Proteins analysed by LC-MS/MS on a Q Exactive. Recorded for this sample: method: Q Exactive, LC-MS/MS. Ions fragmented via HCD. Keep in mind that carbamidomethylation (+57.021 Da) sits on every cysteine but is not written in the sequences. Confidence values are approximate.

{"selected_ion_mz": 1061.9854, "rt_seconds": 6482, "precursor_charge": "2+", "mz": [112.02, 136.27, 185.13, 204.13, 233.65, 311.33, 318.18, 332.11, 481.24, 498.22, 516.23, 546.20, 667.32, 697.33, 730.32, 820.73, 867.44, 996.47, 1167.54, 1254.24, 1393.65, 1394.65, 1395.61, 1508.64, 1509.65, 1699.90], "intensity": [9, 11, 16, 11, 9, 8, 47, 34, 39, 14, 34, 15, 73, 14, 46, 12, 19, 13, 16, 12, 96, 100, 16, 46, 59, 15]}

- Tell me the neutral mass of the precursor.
  The m/z less the proton mass (1.00728), all multiplied by 2, is 2121.956 Da.

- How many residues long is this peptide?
  Residues: 19.

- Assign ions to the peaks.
  204.13 [y2]; 318.18 [y3]; 481.24 [y4]; 667.32 [y5]; 867.44 [y7]; 996.47 [y8]; 1167.54 [y10]; 1393.65 [y12]; 697.33 [y12(2+)]; 185.13 [b2]; 516.23 [b5]; 730.32 [b7]; 498.22 [b5-18]; 332.11 [internal TDD]; 1394.65 [y12 13C]

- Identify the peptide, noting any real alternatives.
  1) LATDDVDPEGNESIWYNGK, 0.99

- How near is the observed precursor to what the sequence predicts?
  Against the calculated m/z of 1061.9818, the error is +3.4 ppm.

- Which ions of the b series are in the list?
  b2, b5 and b7.

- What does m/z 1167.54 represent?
  That's y10 at m/z 1167.54, in other words the last 10 residues (GNESIWYNGK), charge 1+.

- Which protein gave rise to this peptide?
  Dimethylglycine dehydrogenase, mitochondrial (DMGDH, Q9UI17), residues 777 to 795.